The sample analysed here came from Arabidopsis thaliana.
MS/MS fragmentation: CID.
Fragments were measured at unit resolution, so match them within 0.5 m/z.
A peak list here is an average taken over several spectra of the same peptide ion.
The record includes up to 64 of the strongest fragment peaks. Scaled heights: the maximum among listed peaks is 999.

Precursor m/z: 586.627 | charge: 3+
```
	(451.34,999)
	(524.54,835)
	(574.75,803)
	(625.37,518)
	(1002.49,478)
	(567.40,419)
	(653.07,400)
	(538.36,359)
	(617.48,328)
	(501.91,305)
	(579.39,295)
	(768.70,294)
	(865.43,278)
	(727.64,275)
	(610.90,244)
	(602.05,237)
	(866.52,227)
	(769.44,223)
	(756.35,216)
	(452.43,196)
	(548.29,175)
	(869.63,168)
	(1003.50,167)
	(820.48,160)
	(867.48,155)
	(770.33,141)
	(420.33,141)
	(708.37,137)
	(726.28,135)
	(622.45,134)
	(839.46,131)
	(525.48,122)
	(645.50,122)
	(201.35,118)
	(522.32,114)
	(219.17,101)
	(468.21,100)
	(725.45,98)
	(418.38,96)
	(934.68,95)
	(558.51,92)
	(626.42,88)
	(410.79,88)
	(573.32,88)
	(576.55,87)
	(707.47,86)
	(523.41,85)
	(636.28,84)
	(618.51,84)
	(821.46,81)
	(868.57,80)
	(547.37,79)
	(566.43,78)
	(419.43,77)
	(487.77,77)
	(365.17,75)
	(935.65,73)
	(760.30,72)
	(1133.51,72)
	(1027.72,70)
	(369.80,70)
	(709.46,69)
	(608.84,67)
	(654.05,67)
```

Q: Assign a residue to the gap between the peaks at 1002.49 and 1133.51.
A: The peaks are 131.02 apart, matching methionine (M) with residue mass 131.04.

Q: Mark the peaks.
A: y1 (451.34), y2 (538.36), y3 (625.37), y4 (756.35), b4 (725.45), b6 (839.46), b7 (1002.49), b7^2 (501.91), b8 (1133.51), b8^2 (567.40), b9^2 (610.90), y9-H2O^2 (617.48), b10-H2O^2 (645.50), a3 (566.43), b1 or b6^2 (420.33), y1+i (452.43), b7+i (1003.50)

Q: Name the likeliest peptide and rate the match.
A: (itraq8)-DSSMGGYMSSK(itraq8)
Confidence in the match: 0.99